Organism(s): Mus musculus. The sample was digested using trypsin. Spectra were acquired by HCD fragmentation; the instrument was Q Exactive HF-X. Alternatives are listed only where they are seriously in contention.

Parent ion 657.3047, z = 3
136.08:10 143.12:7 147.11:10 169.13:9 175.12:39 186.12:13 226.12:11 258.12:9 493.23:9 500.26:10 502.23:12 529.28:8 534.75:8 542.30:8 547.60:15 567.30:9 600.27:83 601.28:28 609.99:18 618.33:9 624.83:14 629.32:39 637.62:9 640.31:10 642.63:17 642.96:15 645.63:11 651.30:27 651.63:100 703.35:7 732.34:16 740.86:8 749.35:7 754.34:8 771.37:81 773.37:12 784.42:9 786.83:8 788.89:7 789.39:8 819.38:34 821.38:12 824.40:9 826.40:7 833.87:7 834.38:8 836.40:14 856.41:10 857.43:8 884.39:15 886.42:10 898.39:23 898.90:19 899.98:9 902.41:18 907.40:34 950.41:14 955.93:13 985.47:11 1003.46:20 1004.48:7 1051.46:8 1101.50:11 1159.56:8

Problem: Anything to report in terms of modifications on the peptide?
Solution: No modification to report.

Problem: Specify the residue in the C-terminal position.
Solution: R = arginine.

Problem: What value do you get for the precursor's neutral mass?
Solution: The m/z less the proton mass (1.00728), all multiplied by 3, is 1968.892 Da.

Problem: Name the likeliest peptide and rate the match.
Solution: RAGLGSGGDMTMSMTGRER
Est. probability: 0.99

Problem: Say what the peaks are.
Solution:
- 175.12: y1 +R
- 618.33: y5
- 836.40: y7 +SM
- 534.75: y9^2 +TM
- 600.27: y10^2 +M
- 786.83: y15^2
- 907.40: y18^2 +AGL
- 542.30: b6
- 771.37: b9 +GGD
- 902.41: b10 +M
- 1003.46: b11 +T
- 502.23: b11^2
- 833.87: b17^2
- 898.39: b18^2 +E
- 500.26: y4-NH3
- 732.34: y6-NH3
- 819.38: y7-NH3
- 950.41: y8-NH3
- 1051.46: y9-NH3
- 898.90: y18-NH3^2
- 754.34: b9-NH3
- 884.39: b10-H2O
- 493.23: b11-H2O^2
- 651.30: precursor-H2O^3
- 651.63: precursor-NH3^3

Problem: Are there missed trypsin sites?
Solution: 2, on the C-terminal side of R1 and R17.

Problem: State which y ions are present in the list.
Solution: y1, y5, y7, y9, y10, y15 and y18.

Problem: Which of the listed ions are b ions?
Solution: b6, b9, b10, b11, b17 and b18.